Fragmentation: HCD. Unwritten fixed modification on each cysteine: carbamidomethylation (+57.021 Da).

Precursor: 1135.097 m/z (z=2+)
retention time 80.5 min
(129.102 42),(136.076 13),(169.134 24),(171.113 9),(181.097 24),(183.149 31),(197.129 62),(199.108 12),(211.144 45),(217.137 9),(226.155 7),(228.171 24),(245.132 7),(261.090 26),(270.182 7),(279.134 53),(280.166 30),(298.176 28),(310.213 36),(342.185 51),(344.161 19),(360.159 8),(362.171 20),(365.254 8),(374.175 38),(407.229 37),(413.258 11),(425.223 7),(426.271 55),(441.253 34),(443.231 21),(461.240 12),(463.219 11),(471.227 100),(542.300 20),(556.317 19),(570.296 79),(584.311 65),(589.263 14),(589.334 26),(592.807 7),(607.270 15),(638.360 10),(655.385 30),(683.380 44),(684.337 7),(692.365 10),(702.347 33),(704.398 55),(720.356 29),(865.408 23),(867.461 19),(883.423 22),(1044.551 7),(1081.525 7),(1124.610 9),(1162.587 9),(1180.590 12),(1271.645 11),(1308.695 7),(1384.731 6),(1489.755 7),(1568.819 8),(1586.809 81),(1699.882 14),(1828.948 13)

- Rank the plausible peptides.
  {"VPIMELPTYTGSIYPTVKPY": 0.99}

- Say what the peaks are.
  imm Y at 136.076 | a2 at 169.134 | b2 at 197.129 | y2 at 279.134 | internal PTV-H2O at 280.166 | internal PTV at 298.176 | b3 at 310.213 | internal PIM at 342.185 | internal PTY-H2O at 344.161 | internal PTY at 362.171 | internal IME at 374.175 | y3 at 407.229 | a4 at 413.258 | internal PTVK at 426.271 | b4 at 441.253 | internal SIYP at 461.240 | internal PTYT at 463.219 | internal PIME at 471.227 | a5 at 542.300 | b5 at 570.296 | internal PIMEL at 584.311 | y5-H2O at 589.334 | internal PTYTGS at 607.270 | a6 at 655.385 | b6 at 683.380 | y6 at 704.398 | y7 at 867.461 | b9 at 1044.551 | b12-H2O at 1271.645 | b13-H2O at 1384.731 | y13 at 1489.755 | y14 at 1586.809 | y15 at 1699.882 | y16 at 1828.948

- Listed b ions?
  b2, b3, b4, b5, b6 and b9.